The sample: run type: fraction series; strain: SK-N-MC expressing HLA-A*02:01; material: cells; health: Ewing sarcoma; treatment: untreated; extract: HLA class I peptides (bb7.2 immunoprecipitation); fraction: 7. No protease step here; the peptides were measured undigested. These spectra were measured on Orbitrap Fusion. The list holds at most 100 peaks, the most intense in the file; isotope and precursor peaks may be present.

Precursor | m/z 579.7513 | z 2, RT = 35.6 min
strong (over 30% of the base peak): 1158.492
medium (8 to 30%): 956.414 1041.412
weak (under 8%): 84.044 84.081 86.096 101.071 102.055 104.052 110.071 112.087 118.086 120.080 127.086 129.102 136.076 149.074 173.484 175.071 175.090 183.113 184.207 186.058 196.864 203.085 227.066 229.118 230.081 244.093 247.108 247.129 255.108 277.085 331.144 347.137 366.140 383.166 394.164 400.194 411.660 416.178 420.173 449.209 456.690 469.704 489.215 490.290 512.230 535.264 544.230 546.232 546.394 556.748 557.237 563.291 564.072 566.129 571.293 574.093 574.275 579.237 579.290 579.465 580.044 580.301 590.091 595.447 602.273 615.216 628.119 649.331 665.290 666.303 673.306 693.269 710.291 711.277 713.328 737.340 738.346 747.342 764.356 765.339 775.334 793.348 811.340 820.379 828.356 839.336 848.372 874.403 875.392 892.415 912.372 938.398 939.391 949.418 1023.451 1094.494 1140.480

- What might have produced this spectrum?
  AMQDRYM[Oxidation]EV, very high

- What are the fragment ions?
  - p, 1158.49
- y7, 956.41
- b8, 1041.41
- b7, 912.37
- y7-CH4SO, 892.42
- y6, 828.36
- a2, 175.09
- b6, 765.34
- y2-H2O, 229.12
- b5, 602.27
- b2, 203.09
- y7-NH3, 939.39
- y6-CH4SO, 764.36
- y5-CH4SO, 649.33
- a6, 737.34
- immonium Q, 101.07
- immonium M, 104.05
- b7-CH4SO, 848.37
- b6^2, 383.17
- y2, 247.13
- y5, 713.33
- y1, 118.09
- immonium E-H2O, 84.04
- y7-H2O, 938.40
- b7^2, 456.69
- y3, 394.16
- y7-H2O^2, 469.70
- internal-QDR, 400.19
- y8-CH4SO, 1023.45
- immonium Y, 136.08
- immonium E, 102.06
- a5, 574.28
- y8^2, 544.23
- b3, 331.14
- y8-CH4SO^2, 512.23
- a6 isotope, 738.35
- immonium R-NH3, 112.09